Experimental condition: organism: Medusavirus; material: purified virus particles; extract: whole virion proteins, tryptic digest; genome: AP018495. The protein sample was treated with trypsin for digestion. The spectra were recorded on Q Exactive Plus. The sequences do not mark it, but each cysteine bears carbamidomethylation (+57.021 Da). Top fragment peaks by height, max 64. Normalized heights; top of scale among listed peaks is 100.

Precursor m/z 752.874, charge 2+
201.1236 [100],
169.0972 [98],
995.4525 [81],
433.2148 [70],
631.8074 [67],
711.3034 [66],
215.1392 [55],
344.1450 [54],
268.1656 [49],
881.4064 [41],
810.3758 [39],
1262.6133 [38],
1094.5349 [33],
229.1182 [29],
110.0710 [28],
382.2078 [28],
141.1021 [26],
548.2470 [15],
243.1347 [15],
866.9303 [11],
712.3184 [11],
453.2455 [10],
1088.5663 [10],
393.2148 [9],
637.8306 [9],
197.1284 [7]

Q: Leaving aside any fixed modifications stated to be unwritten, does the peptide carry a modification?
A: No, nothing to report.

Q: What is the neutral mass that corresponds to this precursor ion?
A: 1503.733 Da, found by subtracting 1.00728 from the m/z and multiplying the difference by 2.

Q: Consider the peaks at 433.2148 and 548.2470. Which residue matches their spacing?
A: For a gap of 115.0322, the match is aspartate (D), with residue mass 115.0269.

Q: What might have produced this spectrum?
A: EIPAVNAVYDGSNR (99%)

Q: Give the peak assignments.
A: internal PA-28 141.1021, internal PA 169.0972, a2 215.1392, b2 243.1347, internal PAV 268.1656, internal PAVN 382.2078, b4-18 393.2148, y4 433.2148, internal PAVNA 453.2455, y5 548.2470, y12^2 631.8074, y6 711.3034, y7 810.3758, y8 881.4064, y9 995.4525, y10 1094.5349, y12 1262.6133